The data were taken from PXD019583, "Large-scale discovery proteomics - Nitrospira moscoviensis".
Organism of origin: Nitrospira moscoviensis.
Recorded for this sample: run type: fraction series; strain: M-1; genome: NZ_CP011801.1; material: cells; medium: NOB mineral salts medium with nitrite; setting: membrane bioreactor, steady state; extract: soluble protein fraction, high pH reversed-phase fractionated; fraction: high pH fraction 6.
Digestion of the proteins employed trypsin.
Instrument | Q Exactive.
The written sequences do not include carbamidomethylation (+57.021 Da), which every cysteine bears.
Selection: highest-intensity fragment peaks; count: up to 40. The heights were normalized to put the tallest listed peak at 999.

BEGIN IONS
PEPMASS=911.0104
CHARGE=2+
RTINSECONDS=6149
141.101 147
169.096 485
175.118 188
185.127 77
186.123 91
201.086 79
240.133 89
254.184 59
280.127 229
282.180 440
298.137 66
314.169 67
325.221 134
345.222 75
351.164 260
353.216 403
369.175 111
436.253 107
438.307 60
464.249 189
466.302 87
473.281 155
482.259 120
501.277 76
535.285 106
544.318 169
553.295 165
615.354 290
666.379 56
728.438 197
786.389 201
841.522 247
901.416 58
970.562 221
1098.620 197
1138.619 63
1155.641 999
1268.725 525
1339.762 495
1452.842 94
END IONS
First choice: EAPALALGQELLAAGAAVR (near certain)
PTMs: none
Formula: C80H137N23O25
Intensity explained: 89%
Cleavages seen: 15 of 18
Species: Nitrospira moscoviensis
Neutral mass: 1820.006 Da
Fragment matches: 141.101 -> int AP-CO | 169.096 -> int AP | 175.118 -> y1 | 185.127 -> int AL | 201.086 -> b2 | 240.133 -> int APA | 280.127 -> b3-H2O | 282.180 -> int PAL | 298.137 -> b3 | 345.222 -> y3 | 351.164 -> b4-H2O | 353.216 -> int APAL | 369.175 -> b4 | 464.249 -> b5-H2O | 466.302 -> int PALAL | 473.281 -> y5 | 482.259 -> b5 | 535.285 -> b6-H2O | 544.318 -> y6 | 553.295 -> b6 | 615.354 -> y7 | 666.379 -> b7 | 728.438 -> y8 | 841.522 -> y9 | 970.562 -> y10 | 1098.620 -> y11 | 1138.619 -> y12-NH3 | 1155.641 -> y12 | 1268.725 -> y13 | 1339.762 -> y14 | 1452.842 -> y15